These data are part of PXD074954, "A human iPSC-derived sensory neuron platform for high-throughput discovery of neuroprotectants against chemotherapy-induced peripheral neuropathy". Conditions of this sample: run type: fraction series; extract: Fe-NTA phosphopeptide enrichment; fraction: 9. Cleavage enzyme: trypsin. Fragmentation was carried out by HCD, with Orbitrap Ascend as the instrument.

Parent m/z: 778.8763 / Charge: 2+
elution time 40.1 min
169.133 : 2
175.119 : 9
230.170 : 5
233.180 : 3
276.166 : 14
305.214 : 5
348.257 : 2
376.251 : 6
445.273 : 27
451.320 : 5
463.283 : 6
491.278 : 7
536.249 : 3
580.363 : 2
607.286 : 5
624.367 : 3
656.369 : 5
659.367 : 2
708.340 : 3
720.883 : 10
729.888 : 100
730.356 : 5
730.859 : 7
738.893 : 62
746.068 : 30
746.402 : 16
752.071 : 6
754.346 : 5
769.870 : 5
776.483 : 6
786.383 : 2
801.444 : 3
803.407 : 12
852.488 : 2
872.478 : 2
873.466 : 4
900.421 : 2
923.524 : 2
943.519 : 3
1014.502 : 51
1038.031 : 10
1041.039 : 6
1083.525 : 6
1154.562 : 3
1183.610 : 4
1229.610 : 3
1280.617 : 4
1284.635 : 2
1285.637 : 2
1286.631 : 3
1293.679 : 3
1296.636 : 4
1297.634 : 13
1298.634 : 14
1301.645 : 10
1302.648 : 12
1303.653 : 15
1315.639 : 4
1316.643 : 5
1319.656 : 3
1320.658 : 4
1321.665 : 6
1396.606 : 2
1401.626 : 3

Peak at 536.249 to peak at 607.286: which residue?
The gap amounts to 71.037; the matching residue is alanine (A) at residue mass 71.037.

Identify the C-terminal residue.
Arginine, symbol R.

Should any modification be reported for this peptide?
Yes, the peptide bears a TMTpro tag on the N-terminus and phosphorylation on S2.

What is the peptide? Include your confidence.
1) (+304.21)-AS(+79.97)PNPVAMETR (near certain, 99%)

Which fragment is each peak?
y1 at 175.119, y2 at 276.166, cleaved tag at 305.214, a1 at 348.257, b1 at 376.251, b2-H3PO4 at 445.273, y4 at 536.249, y5 at 607.286, b4-H3PO4 at 656.369, parent-H3PO4^2 at 729.888, b4 at 754.346, parent-H2O^2 at 769.870, y7-NH3 at 786.383, y7 at 803.407, b6-H3PO4 at 852.488, y8-NH3 at 900.421, b7-H3PO4 at 923.524, y9 at 1014.502, y10-H3PO4 at 1083.525, b9-H3PO4 at 1183.610

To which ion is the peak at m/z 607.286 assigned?
What appears at m/z 607.286 is y5, namely the last 5 residues (AMETR), charge 1+.